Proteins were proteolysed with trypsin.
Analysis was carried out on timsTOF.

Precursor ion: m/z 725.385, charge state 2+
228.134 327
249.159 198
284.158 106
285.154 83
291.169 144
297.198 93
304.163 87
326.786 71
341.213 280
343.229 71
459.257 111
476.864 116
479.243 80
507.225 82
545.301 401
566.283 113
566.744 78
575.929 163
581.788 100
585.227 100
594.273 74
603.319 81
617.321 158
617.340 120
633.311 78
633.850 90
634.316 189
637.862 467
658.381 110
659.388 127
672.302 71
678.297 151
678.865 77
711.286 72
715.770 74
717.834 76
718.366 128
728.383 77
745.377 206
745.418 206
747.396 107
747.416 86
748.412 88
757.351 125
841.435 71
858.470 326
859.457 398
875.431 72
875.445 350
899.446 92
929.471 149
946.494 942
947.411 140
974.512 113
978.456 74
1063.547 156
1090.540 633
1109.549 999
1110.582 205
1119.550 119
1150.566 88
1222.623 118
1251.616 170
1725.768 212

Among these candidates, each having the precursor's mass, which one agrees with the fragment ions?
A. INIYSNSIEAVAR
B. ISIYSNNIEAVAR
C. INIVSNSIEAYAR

INIYSNSIEAVAR, candidate A.

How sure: confident
Annotated peaks: 545.301 y5, 658.381 y6 +I, 745.418 y7 +S, 859.457 y8 +N, 946.494 y9 +S, 1109.549 y10 +Y, 1222.623 y11 +I, 228.134 b2 +IN, 341.213 b3 +I, 728.383 y7-NH3, 841.435 y8-H2O, 929.471 y9-NH3, 603.319 y11-NH3^2
Likely co-fragmented peptide: SLTEYLQNVEQK, charge 2, m/z 726.37; its peaks: 594.273 b5, 617.321 y5, 745.377 y6, 1150.566 y9, 1251.616 y10